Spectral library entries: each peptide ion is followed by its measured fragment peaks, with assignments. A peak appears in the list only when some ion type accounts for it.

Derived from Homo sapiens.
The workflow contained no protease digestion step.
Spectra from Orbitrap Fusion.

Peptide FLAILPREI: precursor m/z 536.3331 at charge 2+
[86.097, 46] (imm. L/I);
[120.081, 26] (imm. F);
[132.103, 4] (y1);
[157.135, 4] (int. LA-CO);
[185.130, 3] (int. LA);
[199.182, 4] (int. IL-CO);
[227.178, 3] (int. IL);
[233.167, 26] (a2);
[261.162, 22] (b2);
[332.200, 12] (b3);
[400.222, 3] (y3-NH3);
[417.290, 3] (a4);
[445.286, 7] (b4);
[497.273, 3] (y4-NH3);
[514.304, 29] (y4);
[558.372, 9] (b5);
[627.389, 36] (y5);
[740.474, 34] (y6);
[811.511, 100] (y7);
[924.598, 3] (y8);
[1071.664, 89] (precursor)
Confidence: 99%